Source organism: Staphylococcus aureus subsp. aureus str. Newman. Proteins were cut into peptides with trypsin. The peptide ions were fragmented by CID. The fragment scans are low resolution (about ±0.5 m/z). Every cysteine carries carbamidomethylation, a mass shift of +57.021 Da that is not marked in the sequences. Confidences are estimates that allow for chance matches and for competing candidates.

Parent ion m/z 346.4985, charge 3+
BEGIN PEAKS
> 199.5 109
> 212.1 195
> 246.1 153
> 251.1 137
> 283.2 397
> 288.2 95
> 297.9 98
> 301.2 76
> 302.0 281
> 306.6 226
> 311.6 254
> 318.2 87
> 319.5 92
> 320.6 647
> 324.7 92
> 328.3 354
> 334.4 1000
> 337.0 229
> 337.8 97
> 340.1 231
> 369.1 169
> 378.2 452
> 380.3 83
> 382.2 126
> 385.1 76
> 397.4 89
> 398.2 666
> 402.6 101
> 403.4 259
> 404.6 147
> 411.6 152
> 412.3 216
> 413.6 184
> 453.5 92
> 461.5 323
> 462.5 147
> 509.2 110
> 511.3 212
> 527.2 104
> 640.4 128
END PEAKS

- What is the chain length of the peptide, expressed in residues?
  Peptide length = 9 residues.

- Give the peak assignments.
  y2 at 212.1, b2 at 251.1, y3 at 283.2, b5²⁺ at 320.6, b6²⁺ at 378.2, b3 at 382.2, y7-H2O²⁺ at 385.1, y4 at 398.2, b7²⁺ at 413.6, b4 at 511.3, y5 at 527.2

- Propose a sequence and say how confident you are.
  LHMEEDAGK[Label:13C(6)15N(2)] (confidence 99%)